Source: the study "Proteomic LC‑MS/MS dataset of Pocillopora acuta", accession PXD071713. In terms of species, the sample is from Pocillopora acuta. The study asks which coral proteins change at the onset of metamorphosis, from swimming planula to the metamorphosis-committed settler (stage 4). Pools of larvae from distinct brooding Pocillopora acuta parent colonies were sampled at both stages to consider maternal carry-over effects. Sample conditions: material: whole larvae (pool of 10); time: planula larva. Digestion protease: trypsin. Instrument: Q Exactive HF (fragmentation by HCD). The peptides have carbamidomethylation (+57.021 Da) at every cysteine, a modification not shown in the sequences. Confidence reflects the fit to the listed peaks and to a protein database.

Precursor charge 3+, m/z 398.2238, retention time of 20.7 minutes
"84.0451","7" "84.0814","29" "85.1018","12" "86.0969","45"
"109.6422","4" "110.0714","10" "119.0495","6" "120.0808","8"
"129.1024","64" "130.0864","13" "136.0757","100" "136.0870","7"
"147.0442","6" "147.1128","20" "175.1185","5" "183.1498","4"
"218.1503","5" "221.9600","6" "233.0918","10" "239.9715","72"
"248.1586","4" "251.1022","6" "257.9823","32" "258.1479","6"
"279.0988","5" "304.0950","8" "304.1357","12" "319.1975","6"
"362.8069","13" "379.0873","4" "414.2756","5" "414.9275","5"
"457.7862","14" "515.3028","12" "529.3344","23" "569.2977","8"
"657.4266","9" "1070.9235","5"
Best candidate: YDSGLKPLTAK (very strong, 99%)
Elemental formula: C54H89N13O17
Bonds covered: 8 of 10
Neutral mass: 1191.650 Da
Peak labels: immonium K-NH3 at 84.0814, immonium L/I at 86.0969, y1-H2O at 129.1024, y1-NH3 at 130.0864, immonium Y at 136.0757, y1 at 147.1128, y2 at 218.1503, a2 at 251.1022, b2 at 279.0988, y3 at 319.1975, y8++ at 414.2756, y9++ at 457.7862, y10++ at 515.3028, y5 at 529.3344, y6 at 657.4266